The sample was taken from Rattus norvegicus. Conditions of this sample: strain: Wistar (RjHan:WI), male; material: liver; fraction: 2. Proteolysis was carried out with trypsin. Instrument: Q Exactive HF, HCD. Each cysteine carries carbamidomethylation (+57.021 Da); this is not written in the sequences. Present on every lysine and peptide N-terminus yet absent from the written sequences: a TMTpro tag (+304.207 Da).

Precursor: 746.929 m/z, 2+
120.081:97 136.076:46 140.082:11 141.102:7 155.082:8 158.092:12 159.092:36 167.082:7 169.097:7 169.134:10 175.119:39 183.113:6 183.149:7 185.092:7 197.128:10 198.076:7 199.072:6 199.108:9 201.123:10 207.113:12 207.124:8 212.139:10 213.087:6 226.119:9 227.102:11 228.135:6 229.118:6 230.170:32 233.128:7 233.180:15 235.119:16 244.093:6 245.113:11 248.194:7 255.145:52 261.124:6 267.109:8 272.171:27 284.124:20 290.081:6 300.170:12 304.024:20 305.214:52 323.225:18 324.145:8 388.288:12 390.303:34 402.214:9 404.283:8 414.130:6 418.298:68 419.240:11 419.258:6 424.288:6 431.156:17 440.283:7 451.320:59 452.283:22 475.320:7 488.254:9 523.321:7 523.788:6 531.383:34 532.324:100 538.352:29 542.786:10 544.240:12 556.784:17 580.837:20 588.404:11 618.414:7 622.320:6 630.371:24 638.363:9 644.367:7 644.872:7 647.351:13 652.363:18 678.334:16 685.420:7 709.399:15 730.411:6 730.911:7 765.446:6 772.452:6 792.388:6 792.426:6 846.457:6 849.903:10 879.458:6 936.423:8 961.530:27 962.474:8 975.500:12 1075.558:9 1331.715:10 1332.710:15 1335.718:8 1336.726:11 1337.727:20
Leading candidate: IIWEDIFPR
Match probability: 0.99
Modifications: only the fixed ones; Monoisotopic mass: 1491.8410 Da; Intensity explained: 42%; Bonds covered: 7 of 8; Source protein: Glycogen debranching enzyme (Agl, A6HVA9)
Fragment assignments: 175.119: y1 | 272.171: y2 | 419.240: y3 | 532.324: y4 | 647.351: y5 | 962.474: y7 | 1075.558: y8 | 418.298: b1 | 531.383: b2 | 961.530: b5 | 158.092: y1-NH3 | 255.145: y2-NH3 | 402.214: y3-NH3 | 390.303: a1 | 431.156: internal-WED | 544.240: internal-IWED | 120.081: immonium F | 159.092: immonium W | 305.214: whole tag